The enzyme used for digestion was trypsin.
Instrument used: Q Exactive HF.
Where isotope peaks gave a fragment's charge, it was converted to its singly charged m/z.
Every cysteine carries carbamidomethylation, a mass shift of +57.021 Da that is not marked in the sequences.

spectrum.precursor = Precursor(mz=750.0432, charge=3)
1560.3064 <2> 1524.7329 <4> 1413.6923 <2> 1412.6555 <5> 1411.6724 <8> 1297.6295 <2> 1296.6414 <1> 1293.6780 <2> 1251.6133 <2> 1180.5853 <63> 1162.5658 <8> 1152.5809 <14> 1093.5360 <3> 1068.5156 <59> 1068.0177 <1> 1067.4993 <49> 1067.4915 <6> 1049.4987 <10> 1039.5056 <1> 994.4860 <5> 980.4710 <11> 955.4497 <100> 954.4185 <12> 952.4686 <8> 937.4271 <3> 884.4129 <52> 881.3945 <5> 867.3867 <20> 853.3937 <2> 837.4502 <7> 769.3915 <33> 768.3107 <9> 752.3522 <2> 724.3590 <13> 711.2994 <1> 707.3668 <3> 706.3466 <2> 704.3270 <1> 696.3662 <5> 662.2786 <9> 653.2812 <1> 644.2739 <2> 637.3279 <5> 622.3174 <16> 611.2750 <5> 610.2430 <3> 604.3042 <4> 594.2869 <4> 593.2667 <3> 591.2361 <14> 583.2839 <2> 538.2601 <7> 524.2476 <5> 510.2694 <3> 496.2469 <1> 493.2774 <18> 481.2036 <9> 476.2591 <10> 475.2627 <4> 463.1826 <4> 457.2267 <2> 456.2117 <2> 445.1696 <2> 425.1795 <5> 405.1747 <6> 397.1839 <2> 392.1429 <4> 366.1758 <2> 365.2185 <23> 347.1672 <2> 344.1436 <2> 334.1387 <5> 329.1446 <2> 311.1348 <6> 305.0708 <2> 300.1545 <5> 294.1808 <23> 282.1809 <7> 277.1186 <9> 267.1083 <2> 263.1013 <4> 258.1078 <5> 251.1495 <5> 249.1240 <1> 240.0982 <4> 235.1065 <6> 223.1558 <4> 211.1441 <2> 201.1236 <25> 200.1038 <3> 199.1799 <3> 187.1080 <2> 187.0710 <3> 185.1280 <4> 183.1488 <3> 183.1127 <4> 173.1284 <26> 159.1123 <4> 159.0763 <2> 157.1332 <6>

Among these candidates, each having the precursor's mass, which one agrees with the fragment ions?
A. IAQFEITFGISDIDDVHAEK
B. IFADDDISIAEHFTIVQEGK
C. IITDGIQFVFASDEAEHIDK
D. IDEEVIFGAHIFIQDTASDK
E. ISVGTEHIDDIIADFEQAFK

Choice E, ISVGTEHIDDIIADFEQAFK.

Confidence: 99%
Marked peaks:
ion	m/z
internal-IA-CO	157.1332
internal-GT	159.0763
internal-SV-CO	159.1123
a2	173.1284
y3(2+)	183.1127
internal-IA	185.1280
internal-AD	187.0710
internal-SV	187.1080
internal-QA	200.1038
b2	201.1236
internal-HI-CO	223.1558
internal-DF-CO	235.1065
internal-EQ-H2O	240.0982
internal-FE-CO	249.1240
internal-HI	251.1495
internal-EQ	258.1078
internal-DF	263.1013
internal-EH	267.1083
internal-FE	277.1186
b3-H2O	282.1809
y2	294.1808
internal-IAD	300.1545
internal-EQA-H2O	311.1348
internal-EQA	329.1446
internal-ADF	334.1387
internal-IDD	344.1436
y3	365.2185
internal-HID	366.1758
internal-DFE	392.1429
internal-FEQ	405.1747
internal-GTEH	425.1795
internal-IDDI	457.2267
internal-ADFE	463.1826
y4-H2O	475.2627
internal-HIDD	481.2036
y4	493.2774
y5-H2O	604.3042
y5	622.3174
a7	696.3662
y12(2+)	706.3466
b7	724.3590
y6-NH3	752.3522
y6	769.3915
b8	837.4502
y7-NH3	867.3867
y7	884.4129
y8-H2O	937.4271
b9	952.4686
y8	955.4497
a10	1039.5056
b10-H2O	1049.4987
b10	1067.4993
y19(2+)	1068.0177
a11	1152.5809
b11-H2O	1162.5658
b11	1180.5853
b12	1293.6780
y11	1296.6414
y12	1411.6724